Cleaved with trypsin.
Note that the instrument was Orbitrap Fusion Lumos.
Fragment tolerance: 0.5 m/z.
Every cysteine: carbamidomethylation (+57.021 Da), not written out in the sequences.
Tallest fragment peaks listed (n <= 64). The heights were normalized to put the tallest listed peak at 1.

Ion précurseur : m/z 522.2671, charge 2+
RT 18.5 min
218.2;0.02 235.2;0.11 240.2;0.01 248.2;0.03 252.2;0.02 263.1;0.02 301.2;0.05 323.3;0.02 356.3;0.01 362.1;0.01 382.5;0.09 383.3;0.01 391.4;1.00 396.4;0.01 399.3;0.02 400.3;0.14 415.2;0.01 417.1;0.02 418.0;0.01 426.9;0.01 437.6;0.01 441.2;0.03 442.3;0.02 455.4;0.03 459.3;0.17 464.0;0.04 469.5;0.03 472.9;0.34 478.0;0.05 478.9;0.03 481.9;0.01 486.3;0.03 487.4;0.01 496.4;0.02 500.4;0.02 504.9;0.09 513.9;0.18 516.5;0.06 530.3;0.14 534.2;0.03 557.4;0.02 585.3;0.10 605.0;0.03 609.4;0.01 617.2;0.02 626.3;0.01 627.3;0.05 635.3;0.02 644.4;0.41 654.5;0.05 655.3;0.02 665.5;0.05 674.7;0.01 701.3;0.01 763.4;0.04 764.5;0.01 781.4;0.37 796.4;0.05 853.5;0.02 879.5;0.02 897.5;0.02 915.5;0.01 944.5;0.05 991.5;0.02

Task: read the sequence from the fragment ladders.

From precursor m/z 522.2671 and charge 2+, the neutral mass comes to 1042.520 Da.

The y series is read from the C-terminus and starts from water plus a proton (19.018):
y2 248.2: +229.2 = a gap consistent with D + N, or K/Q + T
y4 459.3: +211.1 = a gap consistent with N + P
y5 530.3: +71.0 = A
y6 644.4: +114.1 = N
y7 781.4: +137.0 = H
y8 944.5: +163.1 = Y
Difference between MH+ and the last y ion: 99.0 = V

In the b series, reading runs from the N-terminus and begins at a proton (1.007):
b2 263.1: +262.1 = a gap consistent with D + F, or D + M(+15.99), or M + M, or V + Y
b3 400.3: +137.2 = H
b5 585.3: +185.0 = a gap consistent with A + N, or G + K/Q
b7 796.4: +211.1 = a gap consistent with N + P
b8 897.5: +101.1 = T
The last b ion falls 128.0 short of MH+ minus water, which corresponds to K/Q

Reading, N- to C-terminus: VYHNA<211.1>T(K/Q) (unresolved stretches are given as masses).

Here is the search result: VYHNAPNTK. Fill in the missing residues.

211.1 Da is PN, whose residues add up to 211.096.
The whole peptide comes to 1042.520 Da, against 1042.520 measured.

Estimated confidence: confident, 99%
Marked peaks:
- 391.4: y(7)^2
- 644.4: y(6)
- 781.4: y(7)
- 472.9: y(8)^2
- 459.3: y(4)
- 400.3: b(3)
- 530.3: y(5)
- 235.2: a(2)
- 585.3: b(5)
- 382.5: y(7)-H2O^2
- 944.5: y(8)
- 796.4: b(7)
- 627.3: y(6)-NH3
- 763.4: y(7)-H2O
- 441.2: y(4)-H2O
- 486.3: a(4)
- 248.2: y(2)
- 263.1: b(2)
- 897.5: b(8)
- 496.4: b(4)-H2O
- 764.5: y(7)-H2O M+1